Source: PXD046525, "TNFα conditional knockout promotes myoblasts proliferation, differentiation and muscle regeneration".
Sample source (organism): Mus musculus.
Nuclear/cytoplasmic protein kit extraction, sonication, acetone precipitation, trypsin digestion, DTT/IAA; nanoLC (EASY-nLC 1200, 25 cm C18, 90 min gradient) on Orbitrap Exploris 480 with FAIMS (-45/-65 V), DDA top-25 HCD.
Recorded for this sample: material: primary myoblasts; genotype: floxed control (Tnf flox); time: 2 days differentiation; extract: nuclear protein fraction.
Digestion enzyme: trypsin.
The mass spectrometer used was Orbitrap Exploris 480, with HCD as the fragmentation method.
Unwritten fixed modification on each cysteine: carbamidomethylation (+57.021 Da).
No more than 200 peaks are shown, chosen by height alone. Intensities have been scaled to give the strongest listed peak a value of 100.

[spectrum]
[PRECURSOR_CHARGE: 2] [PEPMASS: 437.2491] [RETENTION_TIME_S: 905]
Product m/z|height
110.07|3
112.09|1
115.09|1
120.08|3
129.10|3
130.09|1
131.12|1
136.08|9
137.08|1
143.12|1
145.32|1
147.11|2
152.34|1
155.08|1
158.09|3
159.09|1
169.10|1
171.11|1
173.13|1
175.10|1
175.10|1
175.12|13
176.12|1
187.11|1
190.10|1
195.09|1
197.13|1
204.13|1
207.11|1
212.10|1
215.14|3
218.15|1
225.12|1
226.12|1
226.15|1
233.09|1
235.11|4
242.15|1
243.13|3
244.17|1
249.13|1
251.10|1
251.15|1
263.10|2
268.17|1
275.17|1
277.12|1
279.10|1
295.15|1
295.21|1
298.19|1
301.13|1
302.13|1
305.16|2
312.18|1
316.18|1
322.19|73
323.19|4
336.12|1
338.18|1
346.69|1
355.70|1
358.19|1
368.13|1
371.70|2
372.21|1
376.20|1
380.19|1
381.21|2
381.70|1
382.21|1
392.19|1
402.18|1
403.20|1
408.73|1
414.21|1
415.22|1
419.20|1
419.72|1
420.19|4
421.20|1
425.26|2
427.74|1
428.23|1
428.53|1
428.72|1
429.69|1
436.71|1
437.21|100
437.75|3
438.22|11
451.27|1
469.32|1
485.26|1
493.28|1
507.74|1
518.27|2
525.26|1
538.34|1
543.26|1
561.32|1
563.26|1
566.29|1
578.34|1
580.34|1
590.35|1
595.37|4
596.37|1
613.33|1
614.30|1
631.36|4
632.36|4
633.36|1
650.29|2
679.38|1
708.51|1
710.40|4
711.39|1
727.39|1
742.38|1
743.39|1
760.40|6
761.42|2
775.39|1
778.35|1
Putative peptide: IEIHYAK
Match probability: 90%
PTMs: none
Molecular formula: C41H64N10O11
Error: +9.2 ppm
Explained intensity: 14%
Organism: Mus musculus
Observed mass: 872.484 Da
Fragment annotation:
m/z 136.08: imm(Y)
m/z 760.40: y6+
m/z 631.36: y5+
m/z 129.10: y1-H2O+
m/z 110.07: imm(H)
m/z 215.14: a2+
m/z 243.13: b2+
m/z 518.27: y4+
m/z 147.11: y1+
m/z 381.21: y3+
m/z 371.70: y6-H2O++
m/z 130.09: y1-NH3+
m/z 380.19: int EIH
m/z 225.12: b2-H2O+
m/z 218.15: y2+
m/z 414.21: int IHY
m/z 742.38: y6-H2O+
m/z 543.26: int EIHY
m/z 137.08: imm(Y) iso1
m/z 316.18: y5++
m/z 382.21: y3+ iso1
m/z 415.22: int IHY iso1
m/z 493.28: b4+